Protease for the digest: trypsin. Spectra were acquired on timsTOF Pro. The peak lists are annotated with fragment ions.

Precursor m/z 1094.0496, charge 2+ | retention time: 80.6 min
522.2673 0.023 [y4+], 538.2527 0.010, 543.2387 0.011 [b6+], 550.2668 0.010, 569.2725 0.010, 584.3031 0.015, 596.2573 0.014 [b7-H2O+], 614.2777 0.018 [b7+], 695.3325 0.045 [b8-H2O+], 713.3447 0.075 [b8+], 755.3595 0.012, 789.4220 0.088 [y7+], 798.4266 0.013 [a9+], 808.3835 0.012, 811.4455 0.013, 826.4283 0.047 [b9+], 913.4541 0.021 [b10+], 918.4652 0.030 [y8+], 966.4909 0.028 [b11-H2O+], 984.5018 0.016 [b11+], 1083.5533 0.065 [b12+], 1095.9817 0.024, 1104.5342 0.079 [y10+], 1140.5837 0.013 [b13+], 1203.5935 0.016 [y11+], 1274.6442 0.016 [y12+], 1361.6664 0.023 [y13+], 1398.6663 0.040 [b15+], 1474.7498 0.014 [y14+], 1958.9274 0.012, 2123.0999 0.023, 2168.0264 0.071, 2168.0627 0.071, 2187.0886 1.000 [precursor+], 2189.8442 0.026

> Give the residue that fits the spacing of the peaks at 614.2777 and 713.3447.
The residue matching the gap of 99.0670 is valine (V), residue mass 99.0684.

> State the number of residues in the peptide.
22 residues long.

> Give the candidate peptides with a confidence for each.
EGGLGEAVLSAVGEEPGIM[Oxidation]VTR
Probability correct: 0.99
Lower-ranked matches: none

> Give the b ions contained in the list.
b6, b7, b8, b9, b10, b11, b12, b13 and b15.

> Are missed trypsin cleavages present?
None present.

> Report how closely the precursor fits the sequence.
Expected m/z 1094.0517; deviation -1.9 ppm.

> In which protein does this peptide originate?
Transketolase (A0A8C7NNR8, Oncorhynchus mykiss), residues 592 to 613 (shared; other genes: 8).